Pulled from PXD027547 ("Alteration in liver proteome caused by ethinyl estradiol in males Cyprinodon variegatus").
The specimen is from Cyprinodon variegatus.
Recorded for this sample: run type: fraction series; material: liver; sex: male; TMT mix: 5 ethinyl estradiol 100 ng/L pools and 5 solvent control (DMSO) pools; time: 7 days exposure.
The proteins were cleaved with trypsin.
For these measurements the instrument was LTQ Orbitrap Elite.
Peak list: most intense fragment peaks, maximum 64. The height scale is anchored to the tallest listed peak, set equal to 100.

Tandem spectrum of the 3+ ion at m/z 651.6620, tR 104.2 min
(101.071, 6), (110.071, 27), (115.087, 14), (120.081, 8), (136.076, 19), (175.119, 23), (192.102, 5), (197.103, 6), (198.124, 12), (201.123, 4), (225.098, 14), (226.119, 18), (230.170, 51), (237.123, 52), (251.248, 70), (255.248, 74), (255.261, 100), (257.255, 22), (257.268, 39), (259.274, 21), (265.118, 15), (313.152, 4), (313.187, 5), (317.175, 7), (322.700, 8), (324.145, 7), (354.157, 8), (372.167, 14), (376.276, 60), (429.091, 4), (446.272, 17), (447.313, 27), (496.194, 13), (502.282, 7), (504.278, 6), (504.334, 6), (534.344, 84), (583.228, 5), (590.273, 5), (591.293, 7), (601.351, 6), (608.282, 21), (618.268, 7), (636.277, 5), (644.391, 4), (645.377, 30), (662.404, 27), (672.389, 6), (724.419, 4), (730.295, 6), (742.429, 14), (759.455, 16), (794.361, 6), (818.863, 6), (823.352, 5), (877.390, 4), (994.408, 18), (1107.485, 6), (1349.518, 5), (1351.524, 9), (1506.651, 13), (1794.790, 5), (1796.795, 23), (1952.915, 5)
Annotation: 101.07 = imm Q; 110.07 = imm H; 120.08 = imm F; 136.08 = imm Y; 230.17 = intact tag; 237.12 = a2; 265.12 = b2; 313.15 = internal-SPQ; 322.70 = y4-H2O²⁺; 354.16 = internal-FSH-H2O; 372.17 = internal-FSH; 376.28 = y1; 447.31 = y2; 496.19 = internal-HWGD; 534.34 = y3; 608.28 = a5; 618.27 = b5-H2O; 636.28 = b5; 644.39 = y4-H2O; 645.38 = y4-NH3; 662.40 = y4; 742.43 = y5-NH3; 759.46 = y5; 994.41 = b8; 1107.49 = b9; 1506.65 = b13
Best hit: TYFSHWGDLSPQSAK[TMT6plex]
Confidence: 0.99
Modified residues: a TMT 6/10/11-plex tag on K15 | Backbone bonds with an ion: 9 of 14 | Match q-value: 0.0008 | Order taken from the database: T1-Y2, F3-H5, W6-D8